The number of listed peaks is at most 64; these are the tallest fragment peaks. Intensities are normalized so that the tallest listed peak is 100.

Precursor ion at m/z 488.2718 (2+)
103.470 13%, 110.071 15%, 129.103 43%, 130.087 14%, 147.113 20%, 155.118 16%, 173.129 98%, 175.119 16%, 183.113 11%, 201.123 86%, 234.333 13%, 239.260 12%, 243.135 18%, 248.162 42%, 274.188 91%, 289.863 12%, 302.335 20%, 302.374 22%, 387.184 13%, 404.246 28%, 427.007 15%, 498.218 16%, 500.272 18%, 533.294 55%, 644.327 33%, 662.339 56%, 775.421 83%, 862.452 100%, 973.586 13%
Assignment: LSLEEGVTK
Est. probability: 0.99
Alternatives: none close
Modified residues: none
Mass error: +0.6 ppm
Order taken from the database: G6-V7
Peak identities: 129.103 y_1-18; 130.087 y_1-17; 147.113 y_1; 173.129 a_2; 183.113 b_2-18; 201.123 b_2; 243.135 int(LE); 248.162 y_2; 404.246 y_4; 533.294 y_5; 644.327 y_6-18; 662.339 y_6; 775.421 y_7; 862.452 y_8

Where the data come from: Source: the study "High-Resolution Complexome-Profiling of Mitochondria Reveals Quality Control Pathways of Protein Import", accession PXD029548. The sample was taken from Saccharomyces cerevisiae. Complexome profiling of yeast mitochondria: digitonin-solubilised mitochondrial protein assemblies were separated by blue native gel electrophoresis, the gel lane was cryo-sliced into 0.3 mm slices and each slice was analysed by quantitative LC-MS to build abundance-mass profiles for the mitochondrial proteome. The profiles were used to find assemblies and quality-control factors at the protein import gate. Recorded for this sample: material: isolated mitochondria; extract: digitonin-solubilised protein complexes, blue native gel slice; fraction: gel slice 113. The protease here was trypsin. Tandem mass spectra were obtained on Orbitrap Exploris 480.